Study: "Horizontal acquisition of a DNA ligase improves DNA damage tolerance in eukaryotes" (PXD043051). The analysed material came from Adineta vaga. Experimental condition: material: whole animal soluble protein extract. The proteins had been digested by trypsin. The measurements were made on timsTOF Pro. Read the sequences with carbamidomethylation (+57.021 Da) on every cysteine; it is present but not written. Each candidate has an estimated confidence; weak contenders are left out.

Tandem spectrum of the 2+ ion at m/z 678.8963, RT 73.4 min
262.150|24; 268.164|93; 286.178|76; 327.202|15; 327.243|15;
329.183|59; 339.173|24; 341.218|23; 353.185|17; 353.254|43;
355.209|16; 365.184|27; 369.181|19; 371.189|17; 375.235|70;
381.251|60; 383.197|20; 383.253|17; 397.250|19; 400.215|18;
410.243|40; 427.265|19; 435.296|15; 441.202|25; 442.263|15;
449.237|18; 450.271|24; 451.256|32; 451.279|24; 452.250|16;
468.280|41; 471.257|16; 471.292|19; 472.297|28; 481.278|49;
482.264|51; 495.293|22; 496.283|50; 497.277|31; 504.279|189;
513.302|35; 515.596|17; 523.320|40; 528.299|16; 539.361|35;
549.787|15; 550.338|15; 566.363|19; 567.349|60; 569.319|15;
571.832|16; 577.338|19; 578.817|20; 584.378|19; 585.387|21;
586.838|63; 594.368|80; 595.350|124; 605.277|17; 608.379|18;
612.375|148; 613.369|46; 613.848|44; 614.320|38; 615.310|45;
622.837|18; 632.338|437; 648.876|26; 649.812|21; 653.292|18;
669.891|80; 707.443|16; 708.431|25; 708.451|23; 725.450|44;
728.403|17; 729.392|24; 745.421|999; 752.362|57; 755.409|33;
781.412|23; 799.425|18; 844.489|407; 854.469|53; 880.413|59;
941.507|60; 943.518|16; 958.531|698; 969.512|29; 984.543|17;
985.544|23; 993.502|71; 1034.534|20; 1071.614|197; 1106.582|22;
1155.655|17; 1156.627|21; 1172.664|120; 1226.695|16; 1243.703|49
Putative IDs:
1) LATLNVLQELSR | 99%
Elemental formula: C59H105N17O19 | Precursor mass error: +0.6 ppm | Explained intensity: 72% | Backbone bonds with an ion: 10 of 11 | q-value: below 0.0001 | Measured neutral mass: 1355.778 Da | Residues the ladder does not order: S11-R12
Assignments:
y2: 262.150
y3: 375.235
y4: 504.279
y5: 632.338
y6: 745.421
y7: 844.489
y8: 958.531
y9: 1071.614
y10: 1172.664
y10++: 586.838
y11: 1243.703
b3: 286.178
b5: 513.302
b6: 612.375
b7: 725.450
y5-H2O: 614.320
y5-NH3: 615.310
y6-NH3: 728.403
y8-NH3: 941.507
y8-NH3++: 471.257
y11-NH3++: 613.848
b3-H2O: 268.164
b4-H2O: 381.251
b5-H2O: 495.293
b5-NH3: 496.283
b6-H2O: 594.368
b6-NH3: 595.350
b7-H2O: 707.443
b7-NH3: 708.431
a6: 584.378
prec-H2O++: 669.891
int. LNV: 327.202
int. TLN: 329.183
int. VLQ: 341.218